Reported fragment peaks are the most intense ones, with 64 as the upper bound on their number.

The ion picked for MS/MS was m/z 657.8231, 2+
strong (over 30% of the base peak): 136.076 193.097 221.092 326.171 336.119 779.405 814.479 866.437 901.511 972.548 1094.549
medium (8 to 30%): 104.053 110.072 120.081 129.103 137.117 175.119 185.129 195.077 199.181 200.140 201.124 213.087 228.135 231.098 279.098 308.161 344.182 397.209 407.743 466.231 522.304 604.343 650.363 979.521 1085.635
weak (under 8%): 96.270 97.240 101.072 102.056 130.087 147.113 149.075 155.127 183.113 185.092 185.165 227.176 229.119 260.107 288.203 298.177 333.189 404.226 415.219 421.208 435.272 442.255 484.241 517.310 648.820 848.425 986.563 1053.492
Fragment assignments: y1 (175.119) | y2 (288.203) | y3 (435.272) | y4 (522.304) | y5 (650.363) | y6 (779.405) | y7 (866.437) | y8 (979.521) | y9 (1094.549) | b2 (221.092) | b3 (336.119) | y7-H2O (848.425) | a2 (193.097) | p-H2O(2+) (648.820) | LS-H2O internal (183.113) | LS internal (201.124) | DL internal (229.119) | YD internal (279.098) | imm(Q) (101.072) | imm(E) (102.056) | imm(F) (120.081) | imm(Y) (136.076)
Top hit: GYDLSEQSFLR
Posterior probability: 0.99
Mods: none; Calculated monoisotopic mass: 1313.6252 Da; Explained intensity: 51%

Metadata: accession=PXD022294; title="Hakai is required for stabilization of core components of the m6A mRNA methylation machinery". Sample organism: Drosophila melanogaster. The proteins were cleaved with trypsin. Recorded with HCD fragmentation (instrument: Q Exactive Plus).